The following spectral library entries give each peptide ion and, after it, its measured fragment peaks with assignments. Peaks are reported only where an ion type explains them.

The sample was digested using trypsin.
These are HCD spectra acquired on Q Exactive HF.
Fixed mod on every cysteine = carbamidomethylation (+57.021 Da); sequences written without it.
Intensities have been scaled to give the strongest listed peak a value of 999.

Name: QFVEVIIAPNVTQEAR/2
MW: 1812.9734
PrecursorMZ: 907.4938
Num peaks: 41
101.071 221 a1
120.080 171 imm F
173.128 50 VT-CO internal
175.118 220 y1
183.112 49 VT-H2O internal
185.164 156 VI-CO internal
201.123 82 VT internal
212.102 57 PN internal
213.159 86 VI internal
219.147 70 FV-CO internal
229.117 308 VE internal
246.155 138 y2
247.142 88 FV internal
248.138 383 a2
258.123 234 b2-H2O
276.133 406 b2
311.170 113 PNV internal
328.184 86 VEV internal
342.202 46 EVI internal
357.188 128 b3-H2O
358.174 304 b3-NH3
375.202 305 b3
475.255 101 FVEV internal
486.232 201 b4-H2O
487.217 264 b4-NH3
504.243 259 b4
586.287 161 b5-NH3
603.312 192 b5
698.388 92 b6-H2O
699.373 79 b6-NH3
716.396 82 b6
897.435 52 y8-NH3
898.477 65 prec-H2O++
914.466 999 y8
968.476 53 y9-NH3
985.501 842 y9
1098.586 902 y10
1211.670 611 y11
1310.740 206 y12
1439.779 226 b13
1538.837 91 y14
Match confidence: 98%